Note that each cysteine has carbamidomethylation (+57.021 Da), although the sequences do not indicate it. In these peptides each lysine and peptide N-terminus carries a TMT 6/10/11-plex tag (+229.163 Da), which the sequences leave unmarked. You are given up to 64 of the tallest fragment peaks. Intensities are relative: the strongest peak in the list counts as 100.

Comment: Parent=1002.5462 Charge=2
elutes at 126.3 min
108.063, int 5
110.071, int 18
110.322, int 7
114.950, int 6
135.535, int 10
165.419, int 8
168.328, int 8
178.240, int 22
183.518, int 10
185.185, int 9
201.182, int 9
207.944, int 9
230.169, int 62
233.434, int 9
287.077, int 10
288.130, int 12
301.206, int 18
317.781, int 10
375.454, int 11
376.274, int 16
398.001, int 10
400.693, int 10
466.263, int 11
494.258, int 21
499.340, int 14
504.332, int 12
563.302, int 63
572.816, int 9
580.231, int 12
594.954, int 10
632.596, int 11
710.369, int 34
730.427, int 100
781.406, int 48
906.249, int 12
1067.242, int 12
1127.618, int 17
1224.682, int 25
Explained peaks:
| m/z | ion |
|---|---|
| 730.43 | y4 |
| 563.30 | b3 |
| 230.17 | intact tag |
| 781.41 | b5 |
| 710.37 | b4 |
| 494.26 | int PPEAV |
| 301.21 | b1 |
| 376.27 | y1 |
| 504.33 | y2 |
Candidates, best first: {"AFDFAPPEAVPEQK": "almost certain, 99%"}
Formula: C88[13C]8H144N18[15N]2O26; Precursor mass error: +0.4 ppm; Intensity explained: 53%; Bond coverage: 7 of 13; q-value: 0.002

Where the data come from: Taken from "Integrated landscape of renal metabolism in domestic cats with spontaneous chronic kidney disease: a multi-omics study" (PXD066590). Species: Felis catus. Experimental condition: material: kidney cortex. Proteins were subjected to digestion with trypsin. Instrument | Orbitrap Fusion Lumos.